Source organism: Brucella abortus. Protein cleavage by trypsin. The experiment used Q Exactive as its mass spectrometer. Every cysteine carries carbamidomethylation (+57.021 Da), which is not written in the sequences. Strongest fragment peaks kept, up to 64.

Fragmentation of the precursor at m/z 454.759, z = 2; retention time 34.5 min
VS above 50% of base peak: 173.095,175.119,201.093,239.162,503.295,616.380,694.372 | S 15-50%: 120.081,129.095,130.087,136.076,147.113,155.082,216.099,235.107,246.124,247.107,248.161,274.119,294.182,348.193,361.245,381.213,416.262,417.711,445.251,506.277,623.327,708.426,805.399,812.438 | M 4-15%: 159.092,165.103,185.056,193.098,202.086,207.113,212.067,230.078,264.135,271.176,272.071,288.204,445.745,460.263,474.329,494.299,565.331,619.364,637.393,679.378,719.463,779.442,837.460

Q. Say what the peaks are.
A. 147.113 [y1 +K], 248.161 [y2 +T], 361.245 [y3 +L], 474.329 [y4 +I], 637.393 [y5 +Y], 708.426 [y6 +A], 130.087 [y1-NH3], 173.095 [a2], 348.193 [int(AYI)], 136.076 [imm(Y)]

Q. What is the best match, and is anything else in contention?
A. AEAYILTK
Estimated confidence: 99%
Alternative assignments: none
Probably co-isolated: DNNALSFK [z=2] - 230.078 [b2], 294.182 [y2], 381.213 [y3], 494.299 [y4], 565.331 [y5], 679.378 [y6]